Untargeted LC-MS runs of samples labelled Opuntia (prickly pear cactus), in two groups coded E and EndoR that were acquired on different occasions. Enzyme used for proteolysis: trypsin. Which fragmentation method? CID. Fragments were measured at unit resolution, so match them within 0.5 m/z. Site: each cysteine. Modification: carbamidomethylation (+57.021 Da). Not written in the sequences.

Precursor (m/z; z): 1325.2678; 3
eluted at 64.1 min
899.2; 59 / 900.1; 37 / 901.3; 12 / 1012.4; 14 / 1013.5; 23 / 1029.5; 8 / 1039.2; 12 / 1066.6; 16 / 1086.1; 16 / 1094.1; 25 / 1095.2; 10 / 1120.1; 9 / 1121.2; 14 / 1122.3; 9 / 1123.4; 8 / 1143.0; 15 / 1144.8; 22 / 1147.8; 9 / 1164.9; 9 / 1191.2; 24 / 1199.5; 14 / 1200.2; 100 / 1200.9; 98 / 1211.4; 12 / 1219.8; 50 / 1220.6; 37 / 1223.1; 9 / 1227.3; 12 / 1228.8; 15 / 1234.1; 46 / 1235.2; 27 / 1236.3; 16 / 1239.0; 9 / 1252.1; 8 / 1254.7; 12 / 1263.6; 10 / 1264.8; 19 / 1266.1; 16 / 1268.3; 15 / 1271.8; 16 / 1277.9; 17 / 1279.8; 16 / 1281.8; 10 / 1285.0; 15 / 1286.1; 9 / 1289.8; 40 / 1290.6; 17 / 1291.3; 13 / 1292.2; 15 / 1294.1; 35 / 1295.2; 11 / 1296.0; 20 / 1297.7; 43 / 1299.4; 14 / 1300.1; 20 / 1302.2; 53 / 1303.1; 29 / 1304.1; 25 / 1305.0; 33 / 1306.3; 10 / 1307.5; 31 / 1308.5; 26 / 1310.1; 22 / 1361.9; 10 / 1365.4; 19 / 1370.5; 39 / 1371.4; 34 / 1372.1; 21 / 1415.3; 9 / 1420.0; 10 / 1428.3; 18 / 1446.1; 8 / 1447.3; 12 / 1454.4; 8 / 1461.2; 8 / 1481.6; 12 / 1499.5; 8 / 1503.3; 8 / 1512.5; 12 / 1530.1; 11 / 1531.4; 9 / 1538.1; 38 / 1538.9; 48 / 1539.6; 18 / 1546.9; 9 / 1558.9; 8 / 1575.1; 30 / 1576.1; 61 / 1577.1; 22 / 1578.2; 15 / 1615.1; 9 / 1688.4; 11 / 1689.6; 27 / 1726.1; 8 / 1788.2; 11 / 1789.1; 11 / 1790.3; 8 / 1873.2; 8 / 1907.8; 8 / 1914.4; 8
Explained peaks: 899.2 is y8 | 900.1 is y8 13C | 1012.4 is y9 | 1094.1 is y22(2+) | 1200.2 is y24(2+) | 1234.1 is b10 | 1235.2 is b10 13C | 1279.8 is b24(2+) | 1370.5 is y27(2+) | 1428.3 is b12-H2O | 1481.6 is b28(2+) | 1538.1 is b29(2+) | 1914.4 is b36(2+)
Best match: RFWGDEAEENPDEPDGPSAADGESSTSQLPVDQLSIK, 90%
PTMs: none
Elemental formula: C168H253N45O67
Calculated monoisotopic mass: 3972.7773 Da
Mass error: +1.1 ppm
Bond coverage: 7 of 36
Measured neutral mass: 3972.782 Da
Order not fixed by the main ion series: R1-N10, P11-E13, P14-D15, G16-S24, S25-Q28, P30-I36